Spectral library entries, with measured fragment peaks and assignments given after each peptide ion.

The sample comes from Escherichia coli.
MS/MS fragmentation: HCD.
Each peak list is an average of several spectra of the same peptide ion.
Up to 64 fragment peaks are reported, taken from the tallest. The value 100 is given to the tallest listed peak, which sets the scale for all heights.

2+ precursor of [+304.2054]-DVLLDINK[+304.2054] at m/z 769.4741
130.066 = 1%, 139.087 = 4%, 141.093 = 3%, 141.103 = 4%,
143.102 = 5%, 143.110 = 3%, 145.100 = 7%, 145.110 = 4%,
147.109 = 6%, 149.117 = 5%, 157.098 = 2%, 159.105 = 1%,
161.111 = 2%, 163.098 = 2%, 163.111 = 3%, 165.118 = 2%,
166.102 = 2%, 188.110 = 2%, 201.183 = 20%, 203.184 = 5%,
205.191 = 7%, 219.194 = 15%, 221.194 = 3%, 223.201 = 5%,
259.093 = 3%, 261.100 = 6%, 305.210 = 6% <intact tag>, 322.237 = 5%,
348.252 = 1%, 376.248 = 1%, 418.295 = 2%, 419.236 = 2%,
420.237 = 100% <b(1)>, 451.316 = 8% <y(1)>, 477.259 = 2%, 491.312 = 1% <a(2)>,
519.305 = 7% <b(2)>, 521.286 = 1%, 544.317 = 2%, 549.281 = 3%,
562.328 = 1%, 564.400 = 1%, 565.354 = 2% <y(2)>, 578.322 = 22%,
605.325 = 2%, 606.317 = 27%, 612.328 = 3%, 632.390 = 6% <b(3)>,
640.323 = 2%, 678.441 = 2% <y(3)>, 741.385 = 16%, 745.478 = 2% <b(4)>,
751.365 = 1%, 793.474 = 2% <y(4)>, 860.500 = 7% <b(5)>, 906.556 = 2% <y(5)>,
973.578 = 2% <b(6)>, 988.671 = 1%, 1019.638 = 1% <y(6)>, 1087.634 = 2% <b(7)>,
1118.712 = 1% <y(7)>, 1232.739 = 2%, 1233.737 = 6%, 1319.768 = 1%
Chance of being right: 99%

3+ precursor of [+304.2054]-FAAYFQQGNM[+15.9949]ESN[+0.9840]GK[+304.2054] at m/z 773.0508
101.072 = 32% <immonium Q>, 104.054 = 12% <immonium M>, 110.072 = 100%, 130.066 = 17%,
136.077 = 80% <immonium Y>, 139.087 = 35%, 141.094 = 20%, 141.103 = 23%,
143.101 = 40%, 143.110 = 12%, 145.101 = 47%, 145.111 = 21%,
147.109 = 38%, 149.117 = 25%, 159.093 = 45%, 161.111 = 16%,
163.099 = 16%, 163.112 = 22%, 165.119 = 13%, 166.103 = 28%,
169.098 = 15%, 175.120 = 16%, 201.184 = 94%, 203.185 = 33%,
205.191 = 32%, 219.195 = 80%, 221.196 = 20%, 223.202 = 30%,
259.096 = 15%, 276.135 = 16%, 305.211 = 55% <intact tag>, 323.222 = 21%,
404.282 = 19%, 418.297 = 39%, 419.254 = 17%, 440.279 = 13%,
451.319 = 60% <y(1)>, 452.276 = 37%, 508.341 = 68% <y(2)>, 517.367 = 18%,
523.319 = 46% <b(2)>, 548.372 = 43%, 564.404 = 15%, 566.363 = 13% <a(3)>,
591.815 = 12%, 594.357 = 75% <b(3)>, 623.367 = 45% <y(3)>, 634.351 = 12%,
645.431 = 13%, 677.489 = 13%, 679.346 = 17%, 705.388 = 30%,
710.400 = 44% <y(4)>, 716.463 = 27%, 721.854 = 19%, 757.420 = 77% <b(4)>,
810.410 = 14%, 839.445 = 16% <y(5)>, 863.556 = 12%, 873.478 = 26%,
904.488 = 28% <b(5)>, 1032.552 = 19% <b(6)>, 1095.516 = 18%, 1208.597 = 15%
Chance of being right: 99%

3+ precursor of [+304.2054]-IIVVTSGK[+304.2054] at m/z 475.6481
102.056 = 6%, 110.072 = 20%, 129.103 = 5%, 136.077 = 9%,
139.088 = 12%, 141.094 = 8%, 141.104 = 10%, 143.101 = 16%,
145.101 = 17%, 145.111 = 9%, 147.109 = 15%, 149.118 = 11%,
153.110 = 20%, 157.099 = 5%, 161.093 = 9%, 161.112 = 4%,
163.099 = 8%, 163.112 = 7%, 165.119 = 6%, 166.103 = 17%,
169.135 = 6%, 171.078 = 6%, 171.150 = 4%, 173.130 = 5%,
175.121 = 8%, 176.116 = 5%, 183.114 = 7%, 189.089 = 6%,
197.129 = 5%, 199.109 = 5%, 201.125 = 6%, 201.185 = 36%,
203.185 = 10%, 205.192 = 15%, 213.088 = 4%, 219.195 = 31%,
221.196 = 8%, 223.202 = 11%, 259.095 = 5%, 272.174 = 12%,
304.231 = 5%, 305.211 = 29% <intact tag>, 323.223 = 7%, 362.233 = 21%,
376.250 = 45%, 390.302 = 10% <a(1)>, 404.281 = 7%, 417.295 = 6%,
418.297 = 100% <b(1)>, 440.282 = 6%, 447.325 = 10%, 451.319 = 26% <y(1)>,
503.386 = 6% <a(2)>, 508.341 = 30% <y(2)>, 517.366 = 10%, 530.380 = 4%,
531.382 = 78% <b(2)>, 573.268 = 5%, 595.374 = 23% <y(3)>, 602.454 = 6% <a(3)>,
630.452 = 43% <b(3)>, 696.422 = 18% <y(4)>, 729.519 = 6% <b(4)>, 799.362 = 7%
Chance of being right: 99%

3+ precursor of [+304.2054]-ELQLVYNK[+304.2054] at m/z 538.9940
101.072 = 25% <immonium Q>, 110.072 = 8%, 129.067 = 6%, 136.076 = 79% <immonium Y>,
139.087 = 8%, 141.094 = 6%, 141.103 = 7%, 143.100 = 11%,
145.101 = 13%, 145.110 = 7%, 147.109 = 11%, 149.117 = 8%,
153.109 = 9%, 159.114 = 11%, 163.112 = 5%, 171.077 = 5%,
173.129 = 6%, 185.165 = 5%, 197.130 = 5%, 201.124 = 5%,
201.184 = 36%, 203.184 = 11%, 205.191 = 12%, 219.194 = 32%,
221.195 = 9%, 223.202 = 10%, 233.093 = 5%, 235.145 = 6%,
242.151 = 11% <LQ internal>, 259.094 = 19%, 270.146 = 5%, 274.173 = 9%,
305.211 = 17% <intact tag>, 322.669 = 25%, 330.149 = 10%, 338.203 = 8%,
358.187 = 37%, 400.732 = 6%, 406.259 = 4% <a(1)>, 414.730 = 17%,
433.252 = 5%, 434.254 = 73% <b(1)>, 443.240 = 4%, 451.318 = 49% <y(1)>,
456.249 = 58%, 465.255 = 16%, 491.767 = 25%, 500.773 = 18%,
519.345 = 7% <a(2)>, 547.339 = 45% <b(2)>, 564.363 = 11%, 565.361 = 34% <y(2)>,
566.348 = 25%, 591.827 = 5%, 647.406 = 9% <a(3)>, 674.395 = 6%,
675.398 = 100% <b(3)>, 715.368 = 5%, 728.424 = 34% <y(3)>, 752.445 = 6%,
760.488 = 8% <a(4)>, 788.482 = 40% <b(4)>, 827.492 = 6% <y(4)>, 887.552 = 9% <b(5)>
Chance of being right: 99%

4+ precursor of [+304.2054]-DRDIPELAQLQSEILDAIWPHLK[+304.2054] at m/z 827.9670
101.072 = 40% <immonium Q>, 102.056 = 25% <immonium E>, 104.054 = 23%, 110.073 = 45% <immonium H>,
130.066 = 26%, 132.082 = 15%, 136.077 = 46%, 139.088 = 15%,
141.104 = 13%, 143.101 = 18%, 145.101 = 17%, 145.112 = 15%,
147.110 = 21%, 149.118 = 13%, 155.083 = 14%, 159.093 = 100% <immonium W>,
166.103 = 18%, 169.135 = 15%, 175.121 = 26%, 183.151 = 25%,
197.130 = 16%, 200.104 = 14%, 201.185 = 54%, 203.186 = 17%,
205.192 = 16%, 211.146 = 30%, 213.125 = 12%, 217.085 = 17%,
219.195 = 55%, 221.196 = 16%, 223.203 = 17%, 229.119 = 14%,
235.121 = 19%, 253.081 = 17%, 255.089 = 55%, 257.096 = 32%,
259.095 = 98%, 261.103 = 17%, 305.212 = 25% <intact tag>, 323.225 = 22%,
351.237 = 21% <y(3)²⁺>, 399.762 = 24% <y(4)²⁺>, 451.319 = 75% <y(1)>, 515.781 = 20% <b(6)²⁺>,
564.405 = 33% <y(2)>, 572.325 = 26% <b(7)²⁺>, 607.843 = 26% <b(8)²⁺>, 640.348 = 15%,
671.872 = 40% <b(9)²⁺>, 691.374 = 12% <b(3)>, 701.468 = 18% <y(3)>, 705.379 = 13%,
728.417 = 13% <b(10)²⁺>, 732.939 = 16%, 792.446 = 15% <b(11)²⁺>, 798.520 = 57% <y(4)>,
804.469 = 18%, 900.481 = 17% <b(13)²⁺>, 980.503 = 17%, 984.609 = 16% <y(5)>,
997.507 = 12%, 1030.557 = 18% <b(6)>, 1130.596 = 18%, 1214.680 = 15% <b(8)>
Chance of being right: 99%